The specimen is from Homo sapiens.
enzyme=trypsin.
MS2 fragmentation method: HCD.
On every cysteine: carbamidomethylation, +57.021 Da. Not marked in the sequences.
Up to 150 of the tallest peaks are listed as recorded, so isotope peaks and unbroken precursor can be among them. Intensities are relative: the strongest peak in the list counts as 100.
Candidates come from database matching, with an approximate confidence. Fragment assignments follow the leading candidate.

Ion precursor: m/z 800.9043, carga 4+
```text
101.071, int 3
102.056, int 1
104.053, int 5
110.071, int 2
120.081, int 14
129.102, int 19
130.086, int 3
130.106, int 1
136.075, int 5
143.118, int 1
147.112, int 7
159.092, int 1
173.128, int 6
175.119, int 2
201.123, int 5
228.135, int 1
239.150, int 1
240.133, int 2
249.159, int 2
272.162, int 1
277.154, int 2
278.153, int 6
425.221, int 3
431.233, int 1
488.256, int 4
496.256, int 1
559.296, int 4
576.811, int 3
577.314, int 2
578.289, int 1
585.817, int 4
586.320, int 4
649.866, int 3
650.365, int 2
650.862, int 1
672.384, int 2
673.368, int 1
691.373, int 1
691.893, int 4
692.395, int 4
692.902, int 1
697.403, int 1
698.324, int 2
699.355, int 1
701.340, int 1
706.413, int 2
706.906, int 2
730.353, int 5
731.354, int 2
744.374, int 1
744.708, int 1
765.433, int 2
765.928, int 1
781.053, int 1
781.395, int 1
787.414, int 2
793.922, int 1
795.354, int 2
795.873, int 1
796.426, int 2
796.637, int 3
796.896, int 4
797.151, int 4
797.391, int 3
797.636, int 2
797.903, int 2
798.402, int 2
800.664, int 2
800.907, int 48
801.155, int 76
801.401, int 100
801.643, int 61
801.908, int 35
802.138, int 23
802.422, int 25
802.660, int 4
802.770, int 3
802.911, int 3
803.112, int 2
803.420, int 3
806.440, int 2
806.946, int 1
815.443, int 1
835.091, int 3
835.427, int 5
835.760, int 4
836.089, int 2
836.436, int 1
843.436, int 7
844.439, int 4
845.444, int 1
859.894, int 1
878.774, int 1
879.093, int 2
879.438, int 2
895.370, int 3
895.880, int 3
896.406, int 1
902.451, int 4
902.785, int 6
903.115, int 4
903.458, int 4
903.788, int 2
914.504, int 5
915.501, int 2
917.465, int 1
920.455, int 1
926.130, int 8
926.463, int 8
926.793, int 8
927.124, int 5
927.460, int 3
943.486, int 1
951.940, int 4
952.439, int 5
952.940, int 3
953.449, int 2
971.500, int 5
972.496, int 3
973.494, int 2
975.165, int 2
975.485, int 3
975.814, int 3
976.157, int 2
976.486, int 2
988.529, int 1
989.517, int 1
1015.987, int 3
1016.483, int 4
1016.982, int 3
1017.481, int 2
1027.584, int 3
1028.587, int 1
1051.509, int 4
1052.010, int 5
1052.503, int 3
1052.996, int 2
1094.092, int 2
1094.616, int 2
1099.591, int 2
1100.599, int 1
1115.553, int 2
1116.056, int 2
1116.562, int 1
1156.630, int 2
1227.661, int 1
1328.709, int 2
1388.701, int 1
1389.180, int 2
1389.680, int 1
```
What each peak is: 147.112 y1, 278.153 y2, 425.221 y3, 496.256 y4, 795.354 y13 2+, 951.940 y16 2+, 1015.987 y17 2+, 1051.509 y18 2+, 701.340 y18 3+, 1115.553 y19 2+, 730.353 b6, 843.436 b7, 971.500 b8, 1099.591 b9, 585.817 b10 2+, 649.866 b11 2+, 706.413 b12 2+, 806.440 b14 2+, 835.091 b21 3+, 902.451 b23 3+, 1388.701 b24 2+, 926.130 b24 3+, 975.165 b25 3+, 129.102 y1-H2O, 130.086 y1-NH3, 576.811 b10-H2O 2+, 697.403 b12-H2O 2+, 815.443 a7, 796.637 precursor-NH3 4+, 800.907 precursor 4+, 173.128 int. SL-CO, 201.123 int. SL, 272.162 int. ASL, 101.071 imm. Q, 102.056 imm. E, 104.053 imm. M, 120.081 imm. F, 136.075 imm. Y, 130.106 y1-H2O 13C, 577.314 b10-H2O 2+ 13C, 586.320 b10 2+ 13C, 650.365 b11 2+ 13C, 650.862 b11 2+ 13C2, 731.354 b6 13C, 801.155 precursor 4+ 13C, 801.401 precursor 4+ 13C2, 806.946 b14 2+ 13C, 835.427 b21 3+ 13C, 835.760 b21 3+ 13C2, 836.089 b21 3+ 13C3, 844.439 b7 13C, 845.444 b7 13C2, 902.785 b23 3+ 13C, 903.115 b23 3+ 13C2, 926.463 b24 3+ 13C, 926.793 b24 3+ 13C2, 927.124 b24 3+ 13C3, 952.439 y16 2+ 13C, 952.940 y16 2+ 13C2, 953.449 y16 2+ 13C3, 972.496 b8 13C, 973.494 b8 13C2, 1016.483 y17 2+ 13C, 1016.982 y17 2+ 13C2, 1017.481 y17 2+ 13C3, 1052.010 y18 2+ 13C, 1052.503 y18 2+ 13C2, 1052.996 y18 2+ 13C3, 1100.599 b9 13C, 1116.056 y19 2+ 13C, 1116.562 y19 2+ 13C2
Shortlist:
#1 [Acetyl]-MERASLIQKAKLAEQAERYEDMAAFMK, 0.99
PTMs: acetylation on the N-terminus; Mass error: +1.6 ppm; Cleavages seen: 13 of 26; From protein: 14-3-3 protein sigma (SFN, P31947); Organism: Homo sapiens; Order taken from the database: M1-L6, A13-E14, Q15-D21, M22-A23